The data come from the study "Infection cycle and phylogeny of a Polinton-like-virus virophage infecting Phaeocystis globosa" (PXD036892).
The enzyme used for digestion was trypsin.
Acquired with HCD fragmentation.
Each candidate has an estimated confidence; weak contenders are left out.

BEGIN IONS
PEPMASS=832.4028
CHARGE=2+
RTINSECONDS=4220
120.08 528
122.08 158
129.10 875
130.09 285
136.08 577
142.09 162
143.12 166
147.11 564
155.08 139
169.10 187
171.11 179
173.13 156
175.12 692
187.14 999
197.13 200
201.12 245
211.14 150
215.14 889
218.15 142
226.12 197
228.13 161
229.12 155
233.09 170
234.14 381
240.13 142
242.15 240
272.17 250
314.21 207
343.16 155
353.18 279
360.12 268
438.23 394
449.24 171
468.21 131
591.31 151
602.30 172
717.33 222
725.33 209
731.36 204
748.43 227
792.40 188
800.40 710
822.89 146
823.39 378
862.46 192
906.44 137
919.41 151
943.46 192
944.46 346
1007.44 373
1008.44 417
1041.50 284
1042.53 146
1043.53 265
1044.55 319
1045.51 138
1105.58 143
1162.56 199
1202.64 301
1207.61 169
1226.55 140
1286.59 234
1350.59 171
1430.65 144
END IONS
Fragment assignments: 187.14 = a2 | 215.14 = b2 | 129.10 = y1-H2O | 800.40 = p-CH4SO 2+ | 147.11 = y1 | 120.08 = imm. F | 438.23 = y4 | 234.14 = y2 | 823.39 = p-H2O 2+ | 130.09 = y1-NH3 | 1286.59 = y13-CH4SO | 725.33 = y14 2+ | 314.21 = b3 | 197.13 = b2-H2O | 1350.59 = y13 | 919.41 = y9 | 1430.65 = b14 | 1226.55 = b12
Leading candidate: TLVANM(ox)VTGVSDGFSK plus a sodium ion in place of a proton (+21.982 Da), site not determined (0.40)